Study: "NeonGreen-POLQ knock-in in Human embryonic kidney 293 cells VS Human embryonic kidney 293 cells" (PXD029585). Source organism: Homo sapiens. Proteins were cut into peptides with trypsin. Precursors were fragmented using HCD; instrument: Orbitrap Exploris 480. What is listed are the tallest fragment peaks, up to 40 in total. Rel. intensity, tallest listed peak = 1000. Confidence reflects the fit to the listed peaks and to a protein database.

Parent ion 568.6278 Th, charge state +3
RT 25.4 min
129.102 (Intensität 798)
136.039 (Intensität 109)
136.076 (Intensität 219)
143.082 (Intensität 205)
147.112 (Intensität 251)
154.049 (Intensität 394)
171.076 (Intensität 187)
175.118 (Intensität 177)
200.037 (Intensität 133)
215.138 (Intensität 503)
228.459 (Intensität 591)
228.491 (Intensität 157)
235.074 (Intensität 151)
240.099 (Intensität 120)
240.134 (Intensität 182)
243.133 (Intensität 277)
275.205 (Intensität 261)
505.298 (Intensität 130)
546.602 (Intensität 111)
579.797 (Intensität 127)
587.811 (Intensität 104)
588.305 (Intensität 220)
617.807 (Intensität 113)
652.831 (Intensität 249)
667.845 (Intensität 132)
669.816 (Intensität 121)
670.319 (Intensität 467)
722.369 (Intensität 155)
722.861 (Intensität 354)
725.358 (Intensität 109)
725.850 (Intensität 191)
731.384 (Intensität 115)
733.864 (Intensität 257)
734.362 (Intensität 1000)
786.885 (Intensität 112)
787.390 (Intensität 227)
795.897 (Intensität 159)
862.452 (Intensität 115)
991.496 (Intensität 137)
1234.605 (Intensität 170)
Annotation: y_1 +K 147.11 | y_2 +K 275.21 | y_4 +TE 505.30 | y_7 +DEI 862.45 | y_8 +E 991.50 | y_10 +DK 1234.61 | y_10 2+ 617.81 | y_12 2+ +QV 731.38 | y_13 2+ +E 795.90 | b_2 +IE 243.13 | y_1-H2O 129.10 | y_12-H2O 2+ 722.37 | y_12-NH3 2+ 722.86 | y_13-H2O 2+ 786.89 | y_13-NH3 2+ 787.39 | a_2 215.14
Peptide candidates:
1. IEQVDKEDEITEKK (prob. 0.99)
PTMs: none; Formula: C72H122N18O29; Calculated mass: 1702.8625 Da; Matched intensity: 40%; Cleavages seen: 8 of 13; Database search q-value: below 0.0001; Protein match: Nucleolar protein 58 (NOP58, Q9Y2X3); Protein positions: 445-458; Observed mass: 1702.862 Da